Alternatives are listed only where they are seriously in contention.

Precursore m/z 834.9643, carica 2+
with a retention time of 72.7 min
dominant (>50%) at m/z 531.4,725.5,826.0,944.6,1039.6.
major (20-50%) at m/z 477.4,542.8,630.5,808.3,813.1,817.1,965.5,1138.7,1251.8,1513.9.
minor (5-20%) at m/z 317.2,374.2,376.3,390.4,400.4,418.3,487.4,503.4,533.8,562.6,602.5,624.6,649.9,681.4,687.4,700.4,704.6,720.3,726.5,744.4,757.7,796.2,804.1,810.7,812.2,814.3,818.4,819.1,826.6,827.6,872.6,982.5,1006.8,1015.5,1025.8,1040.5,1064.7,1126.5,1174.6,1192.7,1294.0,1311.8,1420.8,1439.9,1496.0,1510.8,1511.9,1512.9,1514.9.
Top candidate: (+229.16)-ADLPGSSSTFTK(+229.16)
How sure: 0.40
Neutral mass: 1667.914 Da
Peak assignments: y1 376.3 | y2 477.4 | y3 624.6 | y4 725.5 | y4 13C 726.5 | parent-H2O++ 826.0 | b8 944.6 | b10-H2O 1174.6 | b10 1192.7

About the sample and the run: Taxonomy: Mus musculus. The sample: strain: RAW 264.7; material: macrophage cells; extract: streptavidin enrichment of probe-crosslinked proteins. The digesting enzyme was trypsin. Peptide fragmentation: CID. Expect fragment mass errors of up to 0.5 m/z.